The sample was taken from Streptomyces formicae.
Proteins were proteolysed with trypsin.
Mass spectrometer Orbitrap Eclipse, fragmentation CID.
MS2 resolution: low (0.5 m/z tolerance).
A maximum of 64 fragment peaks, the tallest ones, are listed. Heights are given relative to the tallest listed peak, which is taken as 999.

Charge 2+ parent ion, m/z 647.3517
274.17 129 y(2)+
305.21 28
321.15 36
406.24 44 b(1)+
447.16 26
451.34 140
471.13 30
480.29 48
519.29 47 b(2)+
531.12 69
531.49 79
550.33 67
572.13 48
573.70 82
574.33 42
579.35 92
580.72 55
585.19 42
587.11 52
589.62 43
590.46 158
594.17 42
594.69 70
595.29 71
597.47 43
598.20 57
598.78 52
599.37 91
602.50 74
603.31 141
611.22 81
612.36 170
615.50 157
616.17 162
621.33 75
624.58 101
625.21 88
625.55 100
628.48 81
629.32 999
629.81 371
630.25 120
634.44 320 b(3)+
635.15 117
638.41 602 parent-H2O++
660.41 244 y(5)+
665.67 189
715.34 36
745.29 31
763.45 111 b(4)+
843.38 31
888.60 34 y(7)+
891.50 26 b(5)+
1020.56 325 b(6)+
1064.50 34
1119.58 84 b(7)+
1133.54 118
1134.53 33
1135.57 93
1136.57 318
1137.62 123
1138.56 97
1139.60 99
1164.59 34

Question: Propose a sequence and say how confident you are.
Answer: (+304.21)-TLDEQEVR - 0.99

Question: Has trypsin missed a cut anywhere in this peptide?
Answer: No.

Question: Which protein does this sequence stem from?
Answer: ATP-dependent RNA helicase (KY5_7942c, A0A291QM85), residues 42 to 49.

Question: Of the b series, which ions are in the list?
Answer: b1, b2, b3, b4, b5, b6 and b7.

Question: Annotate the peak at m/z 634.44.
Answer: The identity of the m/z 634.44 peak is b(3)+: the first 3 residues (TLD), charge 1+.